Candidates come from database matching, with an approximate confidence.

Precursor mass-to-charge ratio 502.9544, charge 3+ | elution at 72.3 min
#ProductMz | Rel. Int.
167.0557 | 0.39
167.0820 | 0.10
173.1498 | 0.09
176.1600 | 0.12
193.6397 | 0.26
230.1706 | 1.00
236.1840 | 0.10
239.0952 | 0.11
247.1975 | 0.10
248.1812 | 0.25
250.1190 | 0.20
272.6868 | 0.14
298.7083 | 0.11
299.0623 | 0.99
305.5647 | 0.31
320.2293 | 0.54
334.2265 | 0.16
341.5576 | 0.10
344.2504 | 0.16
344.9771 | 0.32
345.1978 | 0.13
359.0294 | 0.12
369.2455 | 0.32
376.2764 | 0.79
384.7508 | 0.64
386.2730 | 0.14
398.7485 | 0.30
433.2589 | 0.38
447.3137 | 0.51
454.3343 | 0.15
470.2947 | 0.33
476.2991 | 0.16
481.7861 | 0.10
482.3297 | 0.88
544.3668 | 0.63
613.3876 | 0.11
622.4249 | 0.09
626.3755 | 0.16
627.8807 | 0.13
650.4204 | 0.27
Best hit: [TMT6plex]-RLPAES[Phospho]PAK[TMT6plex]
Posterior probability: 99%
Elemental formula: C58[13C]8H114N15[15N]2O20P
Calculated monoisotopic mass: 1505.8373 Da
Precursor error: +2.7 ppm
Cleavages seen: 7 of 8
Protein: Endoribonuclease Dicer (Dicer1, Q8R418)
Protein positions: 1155-1163
Species: Mus musculus
Assigned peaks: tag ion (230.1706), b2-NH3 (482.3297), y1 (376.2764), y3 (544.3668), y2 (447.3137), b6-H3PO4^2 (433.2589), precursor-H3PO4^3 (470.2947), b5^2 (398.7485), b4-NH3 (650.4204), b1^2 (193.6397), b4^2 (334.2265), b1 (386.2730), y3^2 (272.6868), y4-H3PO4 (613.3876), b3^2 (298.7083), b7-H3PO4^2 (481.7861)

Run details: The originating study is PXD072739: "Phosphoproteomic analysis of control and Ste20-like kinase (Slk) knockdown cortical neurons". Organism: Mus musculus. The sample: material: cultured cortical neurons; time: 14-15 days in vitro; medium: Basal Medium Eagle with B-27, FBS, glucose, L-glutamine; extract: phosphopeptide enrichment; mixed conditions: control vector (channels 126-128C) and Slk knockdown shRNA (channels 129N-131). Digestion was done with trypsin. The mass spectrometer used was Q Exactive, with HCD as the fragmentation method.